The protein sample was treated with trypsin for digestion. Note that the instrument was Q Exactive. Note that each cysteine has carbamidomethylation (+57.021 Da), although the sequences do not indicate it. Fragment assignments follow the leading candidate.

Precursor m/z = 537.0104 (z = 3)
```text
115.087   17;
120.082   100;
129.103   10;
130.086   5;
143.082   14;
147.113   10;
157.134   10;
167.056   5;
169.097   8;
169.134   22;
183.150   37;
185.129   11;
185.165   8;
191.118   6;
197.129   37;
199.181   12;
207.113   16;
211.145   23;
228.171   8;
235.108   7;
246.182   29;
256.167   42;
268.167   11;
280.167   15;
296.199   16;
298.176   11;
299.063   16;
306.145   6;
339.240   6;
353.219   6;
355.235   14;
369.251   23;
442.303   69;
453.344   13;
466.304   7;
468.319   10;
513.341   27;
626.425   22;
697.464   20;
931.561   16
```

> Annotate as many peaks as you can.
147.113 (y1 +K), 246.182 (y2 +V), 442.303 (y4 +PV), 513.341 (y5 +A), 626.425 (y6 +L), 697.464 (y7 +A), 931.561 (y9 +SF), 143.082 (b2 +AA), 256.167 (b3 +I), 369.251 (b4 +I), 468.319 (b5 +V), 129.103 (y1-H2O), 130.086 (y1-NH3), 115.087 (a2), 228.171 (a3), 157.134 (internal AI-CO), 169.097 (internal AP), 169.134 (internal VP-CO), 183.150 (internal PI-CO), 185.129 (internal AI), 197.129 (internal VP), 207.113 (internal SF-CO), 211.145 (internal PI), 235.108 (internal SF), 268.167 (internal APV), 280.167 (internal PIS-H2O), 296.199 (internal PVV), 298.176 (internal PIS), 306.145 (internal SFA), 353.219 (internal ALAP), 120.082 (immonium F)

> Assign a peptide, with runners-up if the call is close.
AAIIVPISFALAPVVK
P(correct): 99%

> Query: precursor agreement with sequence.
Against the calculated m/z of 537.0078, the error is +4.9 ppm.

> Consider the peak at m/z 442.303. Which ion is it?
The m/z 442.303 peak is y4, meaning the last 4 residues (PVVK), charge 1+.

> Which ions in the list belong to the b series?
b2, b3, b4 and b5.